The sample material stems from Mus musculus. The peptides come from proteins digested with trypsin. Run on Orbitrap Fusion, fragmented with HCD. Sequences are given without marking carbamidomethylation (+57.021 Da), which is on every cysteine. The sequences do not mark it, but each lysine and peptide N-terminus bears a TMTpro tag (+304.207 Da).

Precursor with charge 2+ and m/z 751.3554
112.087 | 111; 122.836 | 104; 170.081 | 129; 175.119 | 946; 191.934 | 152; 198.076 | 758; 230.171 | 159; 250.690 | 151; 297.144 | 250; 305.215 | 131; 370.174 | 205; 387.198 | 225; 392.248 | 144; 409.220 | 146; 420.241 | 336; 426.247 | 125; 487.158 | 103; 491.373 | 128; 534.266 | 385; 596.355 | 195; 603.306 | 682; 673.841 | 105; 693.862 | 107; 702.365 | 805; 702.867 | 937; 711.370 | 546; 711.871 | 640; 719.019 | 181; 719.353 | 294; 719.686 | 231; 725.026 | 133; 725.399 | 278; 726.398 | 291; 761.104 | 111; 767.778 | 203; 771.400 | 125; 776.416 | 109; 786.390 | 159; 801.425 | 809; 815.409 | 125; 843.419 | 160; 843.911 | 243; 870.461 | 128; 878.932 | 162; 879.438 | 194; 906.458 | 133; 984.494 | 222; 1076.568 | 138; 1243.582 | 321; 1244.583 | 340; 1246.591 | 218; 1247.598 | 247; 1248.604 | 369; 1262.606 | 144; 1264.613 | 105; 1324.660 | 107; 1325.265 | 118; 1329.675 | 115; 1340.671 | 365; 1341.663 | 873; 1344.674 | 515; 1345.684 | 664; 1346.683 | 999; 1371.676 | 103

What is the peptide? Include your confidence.
DNS[+79.9663]PAVFPDR (confidence 99%)

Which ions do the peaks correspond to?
{"175.119": "y1", "387.198": "y3", "534.266": "y4", "801.425": "y7", "420.241": "b1", "370.174": "y3-NH3", "984.494": "y9-H3PO4", "603.306": "b3-H3PO4", "771.400": "b5-H3PO4", "870.461": "b6-H3PO4", "392.248": "a1", "702.365": "precursor-H3PO4²⁺", "112.087": "immonium R-NH3", "305.215": "whole tag", "702.867": "precursor-H3PO4²⁺ M+1"}

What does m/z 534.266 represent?
You are looking at y4 at m/z 534.266, which corresponds to the last 4 residues (FPDR), charge 1+.

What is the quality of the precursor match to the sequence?
The deviation from the calculated m/z of 751.3540 is +1.9 ppm.